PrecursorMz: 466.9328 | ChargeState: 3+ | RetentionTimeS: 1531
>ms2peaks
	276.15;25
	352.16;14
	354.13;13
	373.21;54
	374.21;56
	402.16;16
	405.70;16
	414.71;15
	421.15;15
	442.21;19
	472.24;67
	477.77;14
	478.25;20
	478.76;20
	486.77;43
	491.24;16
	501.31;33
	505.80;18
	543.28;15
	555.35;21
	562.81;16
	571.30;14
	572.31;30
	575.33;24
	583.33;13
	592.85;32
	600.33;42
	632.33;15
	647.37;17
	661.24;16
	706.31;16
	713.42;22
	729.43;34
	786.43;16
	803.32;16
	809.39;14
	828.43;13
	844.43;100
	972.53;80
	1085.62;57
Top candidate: DVVIKN[Deamidated]DLKPEK
Assignment confidence: confident
Not ruled out: none close
Modifications: deamidation on N6; Formula: C62H107N15O21; Mass error: -0.0 ppm; Matched intensity: 47%; Bond coverage: 8 of 11; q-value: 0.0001
Marked peaks: y2 = 276.15, y3 = 373.21, y4 = 501.31, y6 = 729.43, y7 = 844.43, y8 = 972.53, y8^2+ = 486.77, y9 = 1085.62, y10^2+ = 592.85, b5 = 555.35, y8-H2O^2+ = 477.77, y8-NH3^2+ = 478.25

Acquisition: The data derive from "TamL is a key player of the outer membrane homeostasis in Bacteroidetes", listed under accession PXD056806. The biological material was derived from Flavobacterium johnsoniae. Recorded for this sample: medium: CYE medium. The digest was prepared with trypsin. Which instrument? timsTOF Pro.